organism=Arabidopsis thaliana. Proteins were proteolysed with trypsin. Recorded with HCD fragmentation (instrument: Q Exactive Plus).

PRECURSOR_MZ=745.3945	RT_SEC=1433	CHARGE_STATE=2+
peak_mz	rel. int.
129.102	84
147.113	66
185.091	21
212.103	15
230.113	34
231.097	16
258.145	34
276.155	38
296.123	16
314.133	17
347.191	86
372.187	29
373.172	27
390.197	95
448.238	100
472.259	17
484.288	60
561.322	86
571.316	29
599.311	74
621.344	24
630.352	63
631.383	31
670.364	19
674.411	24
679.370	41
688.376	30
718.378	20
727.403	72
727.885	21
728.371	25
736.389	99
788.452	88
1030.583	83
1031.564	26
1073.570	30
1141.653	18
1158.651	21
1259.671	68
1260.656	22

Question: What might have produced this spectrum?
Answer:
  ETTQK[GG]NILTAEK (high, 99%)

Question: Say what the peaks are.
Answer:
- 147.113: y1
- 276.155: y2
- 347.191: y3
- 448.238: y4
- 561.322: y5
- 674.411: y6
- 788.452: y7
- 1030.583: y8
- 1158.651: y9
- 1259.671: y10
- 630.352: y10++
- 231.097: b2
- 129.102: y1-H2O
- 258.145: y2-H2O
- 571.316: y9-NH3++
- 621.344: y10-H2O++
- 314.133: b3-H2O
- 599.311: b10-NH3++
- 736.389: prec-H2O++
- 212.103: internal TQ-H2O
- 230.113: internal TQ

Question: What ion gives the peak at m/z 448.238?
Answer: m/z 448.238 is identified as y4, representing the last 4 residues (TAEK), charge 1+.